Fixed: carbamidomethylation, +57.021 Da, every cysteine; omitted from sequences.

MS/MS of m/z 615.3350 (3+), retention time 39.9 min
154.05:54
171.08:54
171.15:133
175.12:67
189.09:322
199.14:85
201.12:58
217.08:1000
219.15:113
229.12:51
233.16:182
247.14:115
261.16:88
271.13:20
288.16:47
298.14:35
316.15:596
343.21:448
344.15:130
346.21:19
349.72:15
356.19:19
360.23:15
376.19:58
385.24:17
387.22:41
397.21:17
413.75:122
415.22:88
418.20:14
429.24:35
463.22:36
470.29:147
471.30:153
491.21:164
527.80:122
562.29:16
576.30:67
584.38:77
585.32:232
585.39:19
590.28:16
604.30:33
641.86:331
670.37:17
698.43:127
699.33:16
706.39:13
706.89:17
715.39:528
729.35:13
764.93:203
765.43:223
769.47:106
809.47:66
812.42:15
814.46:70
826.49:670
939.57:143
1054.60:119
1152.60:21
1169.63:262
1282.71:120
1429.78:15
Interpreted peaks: [(175.12, "y(1)"), (343.21, "y(3)"), (471.30, "y(4)"), (584.38, "y(5)"), (698.43, "y(6)"), (349.72, "y(6)++"), (769.47, "y(7)"), (385.24, "y(7)++"), (826.49, "y(8)"), (413.75, "y(8)++"), (939.57, "y(9)"), (470.29, "y(9)++"), (1054.60, "y(10)"), (527.80, "y(10)++"), (1169.63, "y(11)"), (585.32, "y(11)++"), (1282.71, "y(12)"), (641.86, "y(12)++"), (1429.78, "y(13)"), (715.39, "y(13)++"), (764.93, "y(14)++"), (814.46, "y(15)++"), (217.08, "b(2)"), (316.15, "b(3)"), (415.22, "b(4)"), (562.29, "b(5)"), (809.47, "y(8)-NH3"), (1152.60, "y(11)-NH3"), (706.39, "y(13)-H2O++"), (298.14, "b(3)-H2O"), (397.21, "b(4)-H2O"), (189.09, "a(2)"), (288.16, "a(3)"), (387.22, "a(4)"), (171.15, "internal-VV-CO"), (199.14, "internal-VV"), (201.12, "internal-EV-CO"), (219.15, "internal-VF-CO"), (229.12, "internal-EV"), (233.16, "internal-FL-CO"), (247.14, "internal-VF"), (261.16, "internal-FL"), (344.15, "internal-LDD"), (346.21, "internal-VVF"), (356.19, "internal-IGAN"), (360.23, "internal-VFL"), (376.19, "internal-FLD"), (491.21, "internal-FLDD"), (706.89, "y(13)-H2O++ isotope"), (765.43, "y(14)++ isotope")]
Interpretation: SEVVFLDDIGANLKPAR
Chance of being right: 99%
PTMs: none
Formula: C82H134N22O26
Monoisotopic mass: 1842.9840 Da
Error: -0.4 ppm
Protein: Bifunctional epoxide hydrolase 2 (EPHX2, P34913)
Taxon: Homo sapiens
Measured neutral mass: 1842.983 Da

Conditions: Biological source: Homo sapiens. Acquired with HCD fragmentation.